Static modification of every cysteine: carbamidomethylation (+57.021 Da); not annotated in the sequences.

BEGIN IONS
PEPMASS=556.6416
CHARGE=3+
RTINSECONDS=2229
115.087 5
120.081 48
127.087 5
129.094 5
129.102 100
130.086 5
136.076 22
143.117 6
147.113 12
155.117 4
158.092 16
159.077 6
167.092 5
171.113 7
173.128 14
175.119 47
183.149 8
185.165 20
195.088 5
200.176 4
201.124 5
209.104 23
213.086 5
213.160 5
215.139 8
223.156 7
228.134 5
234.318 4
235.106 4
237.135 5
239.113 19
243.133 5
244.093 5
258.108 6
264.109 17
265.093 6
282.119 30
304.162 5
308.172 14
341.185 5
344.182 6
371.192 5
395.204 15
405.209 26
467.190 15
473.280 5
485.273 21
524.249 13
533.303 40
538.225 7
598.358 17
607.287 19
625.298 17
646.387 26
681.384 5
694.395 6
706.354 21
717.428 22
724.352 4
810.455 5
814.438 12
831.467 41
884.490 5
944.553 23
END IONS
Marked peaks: 175.119 is y1 | 304.162 is y2 | 405.209 is y3 | 533.303 is y4 | 646.387 is y5 | 717.428 is y6 | 831.467 is y7 | 944.553 is y8 | 282.119 is b2 | 395.204 is b3 | 524.249 is b4 | 625.298 is b5 | 158.092 is y1-NH3 | 814.438 is y7-NH3 | 264.109 is b2-H2O | 607.287 is b5-H2O | 706.354 is b6-H2O | 173.128 is int(TV-CO) | 185.165 is int(VI-CO) | 201.124 is int(TV) | 213.160 is int(VI) | 215.139 is int(IE-CO) | 228.134 is int(IN) | 243.133 is int(IE) | 344.182 is int(IET)
Likeliest peptide: (carb)-THIETVINALKTER
Probability: 99%
Monoisotopic mass: 1666.9002 Da
Precursor error: +1.6 ppm
Intensity explained: 51%
Bond coverage: 12 of 13
Protein match: AP-2 complex subunit alpha-2 (AP2A2, O94973)
Observed mass: 1666.903 Da
Residues the ladder does not order: T1-H2

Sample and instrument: The sample originates from Homo sapiens. Recorded for this sample: material: lung tissue; clinical group: adjacent non-tumor lung; method: label-free LC-MS/MS, Q Exactive, basic reversed-phase fractionation; fraction: bRPLC fraction 11. Digestion: trypsin. Note that fragmentation was by HCD.